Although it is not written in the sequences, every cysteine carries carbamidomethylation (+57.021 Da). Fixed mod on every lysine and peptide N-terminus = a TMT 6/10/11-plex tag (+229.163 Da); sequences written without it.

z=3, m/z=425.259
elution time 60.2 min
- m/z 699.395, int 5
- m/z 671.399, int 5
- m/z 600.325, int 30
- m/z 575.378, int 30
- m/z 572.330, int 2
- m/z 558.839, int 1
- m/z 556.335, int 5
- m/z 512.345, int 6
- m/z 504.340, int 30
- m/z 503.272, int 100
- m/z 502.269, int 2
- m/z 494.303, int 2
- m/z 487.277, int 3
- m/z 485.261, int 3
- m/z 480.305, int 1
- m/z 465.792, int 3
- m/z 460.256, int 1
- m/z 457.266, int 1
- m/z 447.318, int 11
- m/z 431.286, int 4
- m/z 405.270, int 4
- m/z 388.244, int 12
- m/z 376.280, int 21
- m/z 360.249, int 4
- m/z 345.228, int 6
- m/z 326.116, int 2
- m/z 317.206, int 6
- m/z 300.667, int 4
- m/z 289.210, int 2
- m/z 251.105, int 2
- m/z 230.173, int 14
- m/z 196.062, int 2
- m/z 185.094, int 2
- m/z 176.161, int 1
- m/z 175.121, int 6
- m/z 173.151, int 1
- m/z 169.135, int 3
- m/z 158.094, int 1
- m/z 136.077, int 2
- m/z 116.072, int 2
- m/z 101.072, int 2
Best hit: SADPVAGAK
Confidence: high, 99%
Mods: only the fixed ones; Formula: C50[13C]8H98N12[15N]2O17; Theoretical neutral mass: 1272.7443 Da; Backbone bonds with an ion: 8 of 8; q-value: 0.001; From protein: Large ribosomal subunit protein uL10 (rplJ, B8G1V2); Protein positions: 84-92; Organism: Desulfitobacterium hafniense; Neutral mass: 1272.755 Da; Specificity: one end was not made by the enzyme; Order not shown by the fragments: none
Labelled peaks: 230.173 whole tag; 289.210 a1+; 317.206 b1+; 360.249 a2+; 376.280 y1+; 388.244 b2+; 447.318 y2+; 485.261 b3-H2O+; 503.272 b3+; 504.340 y3+; 572.330 a4+; 575.378 y4+; 600.325 b4+; 671.399 a5+; 699.395 b5+

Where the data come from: organism=Desulfitobacterium hafniense DCB-2. Recorded for this sample: strain: DCB-2; material: cells; extract: OFF-Gel peptide fraction; fraction: 06. The peptides result from digestion with trypsin. The peptide ions were fragmented by HCD; the mass spectrometer was Orbitrap Fusion Lumos.